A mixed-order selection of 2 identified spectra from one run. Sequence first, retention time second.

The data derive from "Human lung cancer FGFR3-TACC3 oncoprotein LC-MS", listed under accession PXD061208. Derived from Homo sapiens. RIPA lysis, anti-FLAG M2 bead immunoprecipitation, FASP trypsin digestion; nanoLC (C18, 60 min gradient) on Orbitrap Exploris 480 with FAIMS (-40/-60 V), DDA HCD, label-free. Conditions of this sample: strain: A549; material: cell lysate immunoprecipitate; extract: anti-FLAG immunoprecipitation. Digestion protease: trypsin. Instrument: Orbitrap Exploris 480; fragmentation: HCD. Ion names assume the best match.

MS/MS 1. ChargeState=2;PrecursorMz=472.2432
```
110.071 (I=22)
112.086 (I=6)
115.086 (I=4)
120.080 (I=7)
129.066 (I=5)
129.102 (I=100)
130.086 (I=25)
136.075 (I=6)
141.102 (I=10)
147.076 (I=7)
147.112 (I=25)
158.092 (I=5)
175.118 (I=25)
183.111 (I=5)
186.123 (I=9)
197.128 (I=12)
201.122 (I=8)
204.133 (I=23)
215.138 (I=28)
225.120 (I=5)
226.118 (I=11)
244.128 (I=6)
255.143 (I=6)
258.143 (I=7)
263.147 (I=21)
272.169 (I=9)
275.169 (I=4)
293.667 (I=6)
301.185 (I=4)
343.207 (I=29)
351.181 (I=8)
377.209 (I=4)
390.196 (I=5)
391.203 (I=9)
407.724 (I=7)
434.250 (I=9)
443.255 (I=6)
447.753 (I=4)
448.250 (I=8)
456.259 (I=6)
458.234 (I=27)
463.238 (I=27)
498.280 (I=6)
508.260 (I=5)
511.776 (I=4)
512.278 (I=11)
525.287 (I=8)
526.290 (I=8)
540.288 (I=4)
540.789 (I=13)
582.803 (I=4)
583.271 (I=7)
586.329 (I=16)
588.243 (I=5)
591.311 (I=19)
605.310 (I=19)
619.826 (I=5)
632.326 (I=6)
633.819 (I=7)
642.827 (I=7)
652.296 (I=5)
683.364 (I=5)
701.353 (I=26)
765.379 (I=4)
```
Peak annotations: y_1 +R = 175.118, y_2 +P = 272.169, y_3 +A = 343.207, y_4 +D = 458.234, y_5 +K = 586.329, y_5^2+ = 293.667, y_6 +D = 701.353, y_6^2+ = 351.181, y_7^2+ +L = 407.724, y_1-NH3 = 158.092, y_2-NH3 = 255.143, b_2-H2O = 225.120, b_5-H2O = 583.271, a_2 = 215.138, prec-H2O^2+ = 463.238, immonium R-NH3 = 112.086
Hits:
1) ELDKDAPR	confident
Eluted at 13.3 min

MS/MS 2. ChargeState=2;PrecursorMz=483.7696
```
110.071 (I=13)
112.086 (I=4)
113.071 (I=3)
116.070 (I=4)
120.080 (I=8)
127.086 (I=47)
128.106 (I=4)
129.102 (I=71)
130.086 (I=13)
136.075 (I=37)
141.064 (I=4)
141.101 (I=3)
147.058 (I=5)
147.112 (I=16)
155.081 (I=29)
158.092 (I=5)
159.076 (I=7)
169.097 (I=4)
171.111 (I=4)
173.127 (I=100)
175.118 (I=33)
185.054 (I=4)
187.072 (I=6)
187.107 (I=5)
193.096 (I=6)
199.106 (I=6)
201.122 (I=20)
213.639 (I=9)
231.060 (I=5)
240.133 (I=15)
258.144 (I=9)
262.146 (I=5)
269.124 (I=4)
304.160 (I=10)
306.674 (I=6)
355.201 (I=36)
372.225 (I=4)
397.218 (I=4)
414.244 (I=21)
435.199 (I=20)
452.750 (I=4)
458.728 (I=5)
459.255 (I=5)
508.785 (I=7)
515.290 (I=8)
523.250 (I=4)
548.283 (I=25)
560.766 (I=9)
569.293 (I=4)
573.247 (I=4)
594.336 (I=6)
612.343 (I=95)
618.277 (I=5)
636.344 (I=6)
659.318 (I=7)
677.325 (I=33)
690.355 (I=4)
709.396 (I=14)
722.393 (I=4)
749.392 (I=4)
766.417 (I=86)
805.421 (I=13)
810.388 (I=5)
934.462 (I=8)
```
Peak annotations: y_1 +R = 175.118, y_4 +PAA = 414.244, y_5 +T = 515.290, y_6 +P = 612.343, y_6^2+ = 306.674, y_7 +P = 709.396, y_8 +G = 766.417, b_2 +TV = 201.122, b_3 +G = 258.144, y_1-NH3 = 158.092, y_4-NH3 = 397.218, y_6-H2O = 594.336, y_8-NH3 = 749.392, b_3-H2O = 240.133, a_2 = 173.127, int. GP-CO = 127.086, int. PA-CO = 141.101, int. GP = 155.081, int. PA = 169.097, int. PT-CO = 171.111, int. PT = 199.106, immonium R-NH3 = 112.086
Hits:
1) TVGPPTPAAR	confident
Eluted at 20.1 min